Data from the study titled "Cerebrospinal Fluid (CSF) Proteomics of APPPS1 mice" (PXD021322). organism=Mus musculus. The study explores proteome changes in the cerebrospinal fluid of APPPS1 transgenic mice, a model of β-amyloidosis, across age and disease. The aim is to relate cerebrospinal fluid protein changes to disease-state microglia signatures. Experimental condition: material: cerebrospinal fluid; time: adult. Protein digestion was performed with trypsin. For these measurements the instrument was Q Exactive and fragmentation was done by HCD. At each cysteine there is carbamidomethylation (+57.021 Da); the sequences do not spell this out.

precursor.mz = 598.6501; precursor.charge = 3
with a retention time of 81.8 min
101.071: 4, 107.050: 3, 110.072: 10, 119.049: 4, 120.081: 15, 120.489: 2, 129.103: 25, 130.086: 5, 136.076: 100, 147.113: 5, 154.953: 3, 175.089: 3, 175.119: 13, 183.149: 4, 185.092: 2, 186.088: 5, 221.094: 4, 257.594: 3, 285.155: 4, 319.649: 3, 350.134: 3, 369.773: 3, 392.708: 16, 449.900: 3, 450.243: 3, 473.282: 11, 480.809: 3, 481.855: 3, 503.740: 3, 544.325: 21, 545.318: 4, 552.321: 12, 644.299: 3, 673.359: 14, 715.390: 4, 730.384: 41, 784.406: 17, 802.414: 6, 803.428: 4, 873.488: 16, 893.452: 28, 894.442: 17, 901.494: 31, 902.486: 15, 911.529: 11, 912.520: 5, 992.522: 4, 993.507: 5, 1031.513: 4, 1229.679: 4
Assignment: RPAINYSVYGEAAQVR
Conf.: 99%
Monoisotopic mass: 1792.9220 Da
Error: +3.6 ppm
Share of listed intensity explained: 62%
Backbone bonds with an ion: 9 of 15
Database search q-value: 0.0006
Protein match: Proteoglycan 4 (Prg4, Q9JM99)
Protein positions: 934-949
Organism: Mus musculus
Neutral mass: 1792.928 Da
Stretches of unproven order: R1-N5, A13-V15
Marked peaks:
- 175.12: y1
- 473.28: y4
- 544.33: y5
- 673.36: y6
- 730.38: y7
- 893.45: y8
- 992.52: y9
- 552.32: b5
- 715.39: b6
- 802.41: b7
- 901.49: b8
- 784.41: b7-18
- 392.71: b7-18^2+
- 221.09: internal YG
- 350.13: internal YGE
- 101.07: imm Q
- 136.08: imm Y